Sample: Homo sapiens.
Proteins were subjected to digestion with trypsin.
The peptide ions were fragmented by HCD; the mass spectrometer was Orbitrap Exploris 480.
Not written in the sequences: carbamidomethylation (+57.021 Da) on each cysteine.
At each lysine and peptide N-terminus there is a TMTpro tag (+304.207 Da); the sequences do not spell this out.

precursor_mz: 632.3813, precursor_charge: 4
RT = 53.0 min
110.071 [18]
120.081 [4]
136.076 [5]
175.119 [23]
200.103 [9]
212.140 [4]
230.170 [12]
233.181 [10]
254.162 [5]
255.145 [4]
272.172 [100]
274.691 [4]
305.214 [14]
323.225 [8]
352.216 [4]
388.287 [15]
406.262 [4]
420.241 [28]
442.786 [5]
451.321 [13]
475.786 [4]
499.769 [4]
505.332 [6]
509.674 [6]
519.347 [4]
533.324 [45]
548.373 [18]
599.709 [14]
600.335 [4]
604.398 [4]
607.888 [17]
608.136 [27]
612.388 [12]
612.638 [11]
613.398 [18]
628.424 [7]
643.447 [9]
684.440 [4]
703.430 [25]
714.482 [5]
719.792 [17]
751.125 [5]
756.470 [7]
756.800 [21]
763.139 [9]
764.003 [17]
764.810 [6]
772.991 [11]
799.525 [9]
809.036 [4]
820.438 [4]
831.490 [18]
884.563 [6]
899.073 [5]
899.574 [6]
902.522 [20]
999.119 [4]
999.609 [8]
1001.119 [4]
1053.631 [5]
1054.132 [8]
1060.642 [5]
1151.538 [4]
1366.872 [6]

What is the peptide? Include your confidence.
{"DLVAQAPLKPKT(ph)PR": 0.99}

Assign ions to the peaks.
175.119 y1; 200.103 AQ internal; 254.162 y2-H2O; 255.145 y2-NH3; 272.172 y2; 305.214 tag ion; 420.241 b1; 442.786 y5-H3PO4 2+; 505.332 a2; 533.324 b2; 604.398 a3; 607.888 parent-H3PO4 4+; 608.136 parent-H3PO4 4+ iso1; 643.447 PLK internal; 703.430 b4; 714.482 APLK internal; 764.003 y8-H3PO4 2+; 772.991 b9 2+; 799.525 y9-H3PO4 2+; 831.490 b5; 884.563 y5-H3PO4; 899.073 y11-H3PO4 2+; 899.574 y11-H3PO4 2+ iso1; 902.522 b6; 1054.132 y13 2+

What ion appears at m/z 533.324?
That peak, m/z 533.324, is b2: the first 2 residues (DL), charge 1+.